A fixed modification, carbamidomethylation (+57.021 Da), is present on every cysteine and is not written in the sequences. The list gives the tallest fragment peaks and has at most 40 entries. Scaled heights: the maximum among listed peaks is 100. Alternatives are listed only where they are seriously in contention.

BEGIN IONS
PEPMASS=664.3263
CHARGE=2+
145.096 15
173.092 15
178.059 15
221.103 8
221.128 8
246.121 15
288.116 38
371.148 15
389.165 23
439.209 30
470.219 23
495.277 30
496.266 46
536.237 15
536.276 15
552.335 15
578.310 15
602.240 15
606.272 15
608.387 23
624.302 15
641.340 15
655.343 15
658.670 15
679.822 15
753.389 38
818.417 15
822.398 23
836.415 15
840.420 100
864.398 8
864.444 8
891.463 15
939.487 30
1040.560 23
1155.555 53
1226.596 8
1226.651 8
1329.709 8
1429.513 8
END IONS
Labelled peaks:
m/z 840.420: y8
m/z 1155.555: y11
m/z 288.116: b3
m/z 753.389: y7
m/z 939.487: y9
m/z 389.165: b4
m/z 470.219: b5-18
m/z 822.398: y8-18
m/z 145.096: a2
m/z 173.092: b2
m/z 1226.596: y12
ID: TADTVSGTVGTYR [99%]
Modifications: none; Chemical formula: C55H90N16O22; Calculated mass: 1326.6416 Da; Error: -2.6 ppm; Matched intensity: 44%; Bonds covered: 6 of 12; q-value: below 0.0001; Measured neutral mass: 1326.638 Da; Order not shown by the fragments: G7-R13

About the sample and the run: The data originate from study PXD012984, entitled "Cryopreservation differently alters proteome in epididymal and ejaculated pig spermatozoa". The sample was prepared from Sus scrofa domesticus. Sample details: material: spermatozoa. Proteins were subjected to digestion with trypsin. Spectrometer: TripleTOF 5600.